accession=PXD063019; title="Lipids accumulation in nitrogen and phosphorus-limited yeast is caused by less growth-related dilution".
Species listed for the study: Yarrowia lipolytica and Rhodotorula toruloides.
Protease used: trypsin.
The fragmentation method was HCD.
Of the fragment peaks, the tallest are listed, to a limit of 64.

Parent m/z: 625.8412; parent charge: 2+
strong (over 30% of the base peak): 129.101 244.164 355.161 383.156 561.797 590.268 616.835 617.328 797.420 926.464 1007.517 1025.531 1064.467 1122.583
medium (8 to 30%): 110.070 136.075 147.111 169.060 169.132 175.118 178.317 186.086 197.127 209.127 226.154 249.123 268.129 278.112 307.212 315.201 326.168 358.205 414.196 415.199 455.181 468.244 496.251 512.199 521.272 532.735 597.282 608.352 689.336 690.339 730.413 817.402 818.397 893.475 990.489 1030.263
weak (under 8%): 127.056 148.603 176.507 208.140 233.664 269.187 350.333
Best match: KPVEYIYNPK - almost certain
PTMs: none
Chemical formula: C60H91N13O16
Calculated monoisotopic mass: 1249.6707 Da
Precursor mass error: -2.3 ppm
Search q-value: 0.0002
Labelled peaks: 129.101 y1-H2O; 136.075 Y immonium; 147.111 y1; 169.132 internal-PV-CO; 197.127 internal-PV; 208.140 b2-H2O; 209.127 b2-NH3; 226.154 b2; 244.164 y2; 278.112 internal-YN; 307.212 b3-H2O; 326.168 internal-PVE; 358.205 y3; 521.272 y4; 561.797 y9²⁺; 616.835 precursor-H2O²⁺; 617.328 b5; 730.413 b6; 797.420 y6; 893.475 b7; 926.464 y7; 990.489 b8-NH3; 1007.517 b8; 1025.531 y8; 1122.583 y9